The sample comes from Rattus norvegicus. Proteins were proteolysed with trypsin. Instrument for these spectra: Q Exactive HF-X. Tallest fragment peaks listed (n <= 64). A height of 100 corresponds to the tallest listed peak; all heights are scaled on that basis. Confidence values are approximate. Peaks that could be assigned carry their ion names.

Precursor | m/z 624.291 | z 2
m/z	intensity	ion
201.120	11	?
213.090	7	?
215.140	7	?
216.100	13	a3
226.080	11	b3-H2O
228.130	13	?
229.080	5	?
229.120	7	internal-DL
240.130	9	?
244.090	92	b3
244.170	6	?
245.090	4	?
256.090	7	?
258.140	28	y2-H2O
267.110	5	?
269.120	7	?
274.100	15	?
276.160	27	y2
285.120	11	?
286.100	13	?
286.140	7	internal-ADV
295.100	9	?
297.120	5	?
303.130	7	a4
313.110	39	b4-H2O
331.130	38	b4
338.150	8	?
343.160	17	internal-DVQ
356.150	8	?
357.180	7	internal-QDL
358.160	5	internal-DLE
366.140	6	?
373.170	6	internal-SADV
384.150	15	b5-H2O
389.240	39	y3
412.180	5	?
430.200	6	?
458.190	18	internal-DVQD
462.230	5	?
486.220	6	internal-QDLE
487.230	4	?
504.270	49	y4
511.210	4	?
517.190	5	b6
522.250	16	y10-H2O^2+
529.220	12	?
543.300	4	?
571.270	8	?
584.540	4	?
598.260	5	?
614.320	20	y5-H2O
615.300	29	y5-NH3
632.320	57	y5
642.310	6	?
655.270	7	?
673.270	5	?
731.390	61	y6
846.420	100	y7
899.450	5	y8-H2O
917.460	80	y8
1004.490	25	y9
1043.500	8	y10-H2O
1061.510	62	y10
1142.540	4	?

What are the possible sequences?
DAGSADVQDLEK 0.99

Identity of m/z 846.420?
m/z 846.420 corresponds to y7, i.e. the last 7 residues (DVQDLEK), charge 1+.